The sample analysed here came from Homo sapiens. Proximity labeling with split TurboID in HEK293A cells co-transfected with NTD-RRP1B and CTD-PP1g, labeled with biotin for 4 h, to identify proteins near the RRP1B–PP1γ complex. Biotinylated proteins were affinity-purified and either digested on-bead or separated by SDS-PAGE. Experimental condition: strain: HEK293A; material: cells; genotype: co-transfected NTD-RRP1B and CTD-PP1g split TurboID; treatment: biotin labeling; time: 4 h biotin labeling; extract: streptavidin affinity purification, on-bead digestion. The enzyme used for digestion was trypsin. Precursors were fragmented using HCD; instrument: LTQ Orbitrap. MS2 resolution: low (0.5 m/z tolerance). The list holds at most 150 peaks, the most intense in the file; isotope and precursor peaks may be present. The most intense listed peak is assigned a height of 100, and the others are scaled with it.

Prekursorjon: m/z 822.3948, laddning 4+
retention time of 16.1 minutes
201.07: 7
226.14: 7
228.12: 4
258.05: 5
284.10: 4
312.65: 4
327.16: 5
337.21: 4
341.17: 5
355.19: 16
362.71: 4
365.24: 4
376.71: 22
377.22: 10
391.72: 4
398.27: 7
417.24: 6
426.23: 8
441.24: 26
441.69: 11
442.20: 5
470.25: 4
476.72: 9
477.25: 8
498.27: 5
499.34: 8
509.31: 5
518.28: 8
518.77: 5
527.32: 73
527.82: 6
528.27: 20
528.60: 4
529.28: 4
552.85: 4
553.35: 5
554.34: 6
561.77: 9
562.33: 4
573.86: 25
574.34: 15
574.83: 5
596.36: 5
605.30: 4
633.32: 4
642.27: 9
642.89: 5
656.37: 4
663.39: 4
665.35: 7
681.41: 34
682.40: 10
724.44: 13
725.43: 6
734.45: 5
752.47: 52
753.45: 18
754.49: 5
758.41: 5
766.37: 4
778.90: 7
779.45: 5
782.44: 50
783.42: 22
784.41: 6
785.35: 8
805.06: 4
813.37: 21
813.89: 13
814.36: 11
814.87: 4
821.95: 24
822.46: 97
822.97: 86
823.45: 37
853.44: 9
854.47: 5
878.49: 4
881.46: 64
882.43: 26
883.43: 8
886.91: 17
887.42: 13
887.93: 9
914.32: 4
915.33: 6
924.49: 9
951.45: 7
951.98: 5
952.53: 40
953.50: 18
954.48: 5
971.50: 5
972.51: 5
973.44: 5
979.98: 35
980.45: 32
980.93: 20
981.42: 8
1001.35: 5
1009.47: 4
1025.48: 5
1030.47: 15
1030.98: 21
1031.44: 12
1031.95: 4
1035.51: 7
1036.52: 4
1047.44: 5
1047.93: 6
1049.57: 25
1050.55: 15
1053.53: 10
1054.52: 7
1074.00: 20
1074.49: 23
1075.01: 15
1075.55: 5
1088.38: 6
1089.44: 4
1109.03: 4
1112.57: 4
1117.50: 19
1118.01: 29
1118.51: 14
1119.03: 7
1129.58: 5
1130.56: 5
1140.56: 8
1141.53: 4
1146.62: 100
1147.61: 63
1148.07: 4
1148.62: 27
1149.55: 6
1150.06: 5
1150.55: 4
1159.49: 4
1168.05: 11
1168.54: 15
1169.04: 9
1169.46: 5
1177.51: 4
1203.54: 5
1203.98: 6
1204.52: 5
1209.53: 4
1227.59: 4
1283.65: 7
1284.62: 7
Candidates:
1. ARVAEPGAEATSSTGEESGSEHPPAVPMHNKR 98%
Elemental formula: C135H216N44O50S
Calculated monoisotopic mass: 3285.5433 Da
Error: +2.1 ppm
Source protein: Ribosomal RNA processing protein 1 homolog B (RRP1B, Q14684)
Position in protein: 441-472
Taxon: Homo sapiens
Residues the ladder does not order: A1-R2, P6-G7, E9-T11, G15-E16, E17-E21, P24-V26, P27-M28, N30-R32
Peak assignments: b2 at 228.12, b3 at 327.16, b8^2+ at 376.71, b4 at 398.27, y3 at 417.24, b9^2+ or y7^2+ at 441.24, b10^2+ or y8^2+ at 476.72, a5 at 499.34, b5-H2O at 509.31, b5 at 527.32, y4 at 554.34, y10^2+ at 573.86, b7-H2O at 663.39, b7 at 681.41, b7 iso1 at 682.40, a8 at 724.44, b8-H2O at 734.45, b8 at 752.47, b8 iso1 at 753.45, y6 at 782.44, y6 iso1 at 783.42, a9 at 853.44, y7 or b9 at 881.46, y16^2+ at 886.91, a10 at 924.49, y8 or b10 at 952.53, y18^2+ at 979.98, y19^2+ at 1030.98, b11-H2O at 1035.51, y9 at 1049.57, y9 iso1 at 1050.55, b11 at 1053.53, b11 iso1 at 1054.52, y20^2+ at 1074.49, y21^2+ at 1118.01, b12 at 1140.56, b12 iso1 at 1141.53, y10 at 1146.62, y10 iso1 at 1147.61, b24^2+ or y22^2+ at 1168.05, b13 at 1227.59, y11 at 1283.65